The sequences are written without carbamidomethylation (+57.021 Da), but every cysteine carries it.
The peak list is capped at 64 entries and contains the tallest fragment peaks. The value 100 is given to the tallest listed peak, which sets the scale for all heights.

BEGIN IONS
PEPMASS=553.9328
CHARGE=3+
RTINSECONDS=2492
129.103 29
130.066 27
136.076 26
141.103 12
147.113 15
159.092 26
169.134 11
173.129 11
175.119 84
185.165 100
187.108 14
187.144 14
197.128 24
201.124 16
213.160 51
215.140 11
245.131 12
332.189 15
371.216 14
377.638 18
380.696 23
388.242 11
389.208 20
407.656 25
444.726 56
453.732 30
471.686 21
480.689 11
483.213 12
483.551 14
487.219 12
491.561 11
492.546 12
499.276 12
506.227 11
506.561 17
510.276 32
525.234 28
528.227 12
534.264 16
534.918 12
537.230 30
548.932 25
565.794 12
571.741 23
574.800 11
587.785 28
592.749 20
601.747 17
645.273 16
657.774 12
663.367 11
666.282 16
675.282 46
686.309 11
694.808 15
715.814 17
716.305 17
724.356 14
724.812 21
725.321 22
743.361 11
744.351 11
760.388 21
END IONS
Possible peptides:
  LVVFELENFQGRR, carrying an iron(III) ion in place of three protons (+52.911 Da) at an undetermined site: high
Protein: Beta-crystallin B1 (CRYBB1, P53674)
Position in protein: 61-73
Observed mass: 1658.777 Da
Annotated peaks: y1 at 175.12; a2 at 185.17; b2 at 213.16; y5 2+ at 332.19; y3-NH3 at 371.22; y6-NH3 2+ at 380.70; y3 at 388.24; y6 2+ at 389.21; y7-H2O 2+ at 444.73; y7 2+ at 453.73; y11 3+ at 483.21; y11 3+ M+1 at 483.55; y4-NH3 at 499.28; y8 2+ at 510.28; y5 at 663.37; y11-NH3 2+ at 715.81; y6-NH3 at 760.39

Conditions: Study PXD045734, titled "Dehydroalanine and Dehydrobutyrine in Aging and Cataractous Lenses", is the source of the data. Sampled organism(s): Homo sapiens. For digestion, trypsin was used. MS/MS on Q Exactive, fragmentation by HCD.